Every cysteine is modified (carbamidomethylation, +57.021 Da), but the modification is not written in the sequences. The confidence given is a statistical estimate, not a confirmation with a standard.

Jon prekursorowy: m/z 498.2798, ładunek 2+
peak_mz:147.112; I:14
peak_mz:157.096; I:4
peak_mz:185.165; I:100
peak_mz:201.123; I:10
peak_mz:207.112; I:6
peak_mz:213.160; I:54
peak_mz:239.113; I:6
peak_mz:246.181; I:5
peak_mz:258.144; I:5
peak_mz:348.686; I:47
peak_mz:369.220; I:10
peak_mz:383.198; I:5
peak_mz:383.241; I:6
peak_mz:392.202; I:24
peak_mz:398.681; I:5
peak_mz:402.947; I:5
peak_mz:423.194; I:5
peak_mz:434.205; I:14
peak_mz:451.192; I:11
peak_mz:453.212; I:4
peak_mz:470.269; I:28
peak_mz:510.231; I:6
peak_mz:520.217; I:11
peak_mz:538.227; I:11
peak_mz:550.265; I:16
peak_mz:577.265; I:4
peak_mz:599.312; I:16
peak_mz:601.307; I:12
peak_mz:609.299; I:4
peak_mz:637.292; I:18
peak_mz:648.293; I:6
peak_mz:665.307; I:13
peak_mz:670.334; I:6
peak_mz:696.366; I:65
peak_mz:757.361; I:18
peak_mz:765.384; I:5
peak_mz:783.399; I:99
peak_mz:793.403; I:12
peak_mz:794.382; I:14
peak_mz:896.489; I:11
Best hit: VLSPESHVK (99%)
Chemical formula: C44H74N12O14
Error: +0.3 ppm
Cleavages seen: 8 of 8
Protein: Vitamin B12-dependent ribonucleotide reductase (nrdJ, Q6MNP6)
Protein positions: 653-661
Protein's organism: Bdellovibrio bacteriovorus
Order not fixed by the main ion series: none
What each peak is: 147.112 is y1, 246.181 is y2, 383.241 is y3, 470.269 is y4, 599.312 is y5, 696.366 is y6, 348.686 is y6(2+), 783.399 is y7, 392.202 is y7(2+), 896.489 is y8, 213.160 is b2, 765.384 is y7-H2O, 383.198 is y7-H2O(2+), 185.165 is a2, 201.123 is int LS, 451.192 is int PESH

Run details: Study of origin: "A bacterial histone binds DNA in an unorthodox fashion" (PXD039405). Sample details: organism: Bdellovibrio bacteriovorus; material: cells; extract: whole cell extract; method: Q Exactive, HCD, 120 min gradient. Proteolysis: trypsin. Method used for fragmentation: HCD.